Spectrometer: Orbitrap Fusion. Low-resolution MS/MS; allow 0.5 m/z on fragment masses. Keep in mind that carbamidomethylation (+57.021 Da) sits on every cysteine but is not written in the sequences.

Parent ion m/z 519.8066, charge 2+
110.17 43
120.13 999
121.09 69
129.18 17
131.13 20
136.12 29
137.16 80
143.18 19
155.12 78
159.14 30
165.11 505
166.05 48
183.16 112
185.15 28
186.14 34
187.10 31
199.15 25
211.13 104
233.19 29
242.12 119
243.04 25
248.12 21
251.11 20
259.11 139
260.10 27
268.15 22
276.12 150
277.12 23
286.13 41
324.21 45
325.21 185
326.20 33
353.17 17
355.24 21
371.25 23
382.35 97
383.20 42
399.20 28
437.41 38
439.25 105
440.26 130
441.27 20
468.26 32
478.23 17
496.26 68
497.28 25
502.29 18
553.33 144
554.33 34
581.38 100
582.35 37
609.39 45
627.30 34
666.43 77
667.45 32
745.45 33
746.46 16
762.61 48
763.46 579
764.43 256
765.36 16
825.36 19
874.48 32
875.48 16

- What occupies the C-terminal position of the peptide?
  Lysine, K.

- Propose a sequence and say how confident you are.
  FQPLLDGLK[Label:13C(6)15N(2)]
Confidence: 99%

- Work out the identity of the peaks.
  155.12 [y1], 268.15 [y2], 325.21 [y3], 440.26 [y4], 553.33 [y5], 666.43 [y6], 763.46 [y7], 382.35 [y7++], 276.12 [b2], 137.16 [y1-H2O], 745.45 [y7-H2O], 874.48 [y8-NH3], 259.11 [b2-NH3], 355.24 [b3-H2O], 468.26 [b4-H2O], 581.38 [b5-H2O], 248.12 [a2], 441.27 [y4 iso1], 554.33 [y5 iso1], 667.45 [y6 iso1], 764.43 [y7 iso1], 875.48 [y8-NH3 iso1]

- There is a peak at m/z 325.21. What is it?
  The peak at m/z 325.21 is assigned to y3, which represents the last 3 residues (GLK), charge 1+.

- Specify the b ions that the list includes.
  b2.

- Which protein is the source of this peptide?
  Protein diaphanous homolog 1 (DIAPH1, O60610), residues 295 to 303.

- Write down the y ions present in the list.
  y1, y2, y3, y4, y5, y6 and y7.